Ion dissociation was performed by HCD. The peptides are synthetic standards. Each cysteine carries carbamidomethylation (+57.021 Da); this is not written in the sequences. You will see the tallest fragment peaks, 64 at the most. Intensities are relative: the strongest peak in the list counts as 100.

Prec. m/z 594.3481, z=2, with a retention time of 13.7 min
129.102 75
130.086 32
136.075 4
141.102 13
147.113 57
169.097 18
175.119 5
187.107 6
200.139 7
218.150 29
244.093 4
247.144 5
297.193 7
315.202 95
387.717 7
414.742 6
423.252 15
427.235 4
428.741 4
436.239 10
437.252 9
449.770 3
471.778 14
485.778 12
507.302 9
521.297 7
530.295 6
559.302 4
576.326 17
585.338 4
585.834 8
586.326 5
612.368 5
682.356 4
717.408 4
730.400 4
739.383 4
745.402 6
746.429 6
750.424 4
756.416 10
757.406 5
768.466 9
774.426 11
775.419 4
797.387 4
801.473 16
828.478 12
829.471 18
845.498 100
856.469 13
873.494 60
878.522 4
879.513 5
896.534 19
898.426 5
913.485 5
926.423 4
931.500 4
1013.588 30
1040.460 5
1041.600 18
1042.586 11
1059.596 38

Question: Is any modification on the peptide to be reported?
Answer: No, none to report.

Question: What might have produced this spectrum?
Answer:
#1 KYQRPTVPAK, probability 99%

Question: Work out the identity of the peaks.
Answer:
* 129.102 = y1-18
* 130.086 = y1-17
* 136.075 = immonium Y
* 141.102 = internal-PA-28
* 147.113 = y1
* 169.097 = internal-PA
* 200.139 = y2-18
* 218.150 = y2
* 297.193 = y3-18
* 315.202 = y3
* 387.717 = b6^2
* 428.741 = b7-17^2
* 437.252 = b7^2
* 485.778 = b8^2
* 521.297 = b9^2
* 530.295 = y9^2
* 559.302 = b4-17
* 576.326 = b4
* 585.338 = p-18^2
* 585.834 = p-17^2
* 612.368 = y6
* 746.429 = a6
* 756.416 = b6-18
* 757.406 = b6-17
* 768.466 = y7
* 774.426 = b6
* 845.498 = a7
* 856.469 = b7-17
* 873.494 = b7
* 878.522 = y8-18
* 879.513 = y8-17
* 896.534 = y8
* 1059.596 = y9